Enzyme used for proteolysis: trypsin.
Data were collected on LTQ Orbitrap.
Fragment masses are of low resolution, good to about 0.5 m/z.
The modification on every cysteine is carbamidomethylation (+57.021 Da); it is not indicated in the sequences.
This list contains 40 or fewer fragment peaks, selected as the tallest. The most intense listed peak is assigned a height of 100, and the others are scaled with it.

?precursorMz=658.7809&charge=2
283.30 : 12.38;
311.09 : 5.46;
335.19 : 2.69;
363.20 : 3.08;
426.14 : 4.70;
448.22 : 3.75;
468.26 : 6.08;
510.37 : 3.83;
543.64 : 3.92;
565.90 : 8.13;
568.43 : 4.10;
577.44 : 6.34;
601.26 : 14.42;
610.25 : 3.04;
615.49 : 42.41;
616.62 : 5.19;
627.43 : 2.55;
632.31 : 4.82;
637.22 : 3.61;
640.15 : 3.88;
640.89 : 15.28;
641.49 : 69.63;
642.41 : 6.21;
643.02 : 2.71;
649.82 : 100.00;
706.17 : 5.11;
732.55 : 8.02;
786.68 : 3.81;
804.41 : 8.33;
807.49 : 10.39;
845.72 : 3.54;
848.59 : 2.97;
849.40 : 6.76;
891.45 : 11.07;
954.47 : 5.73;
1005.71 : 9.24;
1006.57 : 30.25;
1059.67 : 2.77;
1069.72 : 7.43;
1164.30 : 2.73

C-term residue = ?
Lysine [K].

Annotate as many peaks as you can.
y(5)	632.31
y(7)	804.41
y(8)	891.45
y(9)	1006.57
y(10)(2+)	577.44
b(2)	311.09
b(3)	426.14
a(2)	283.30
precursor-H2O(2+)	649.82

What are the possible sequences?
* YFDSGDYNMAK[Label:13C(6)], probability 0.99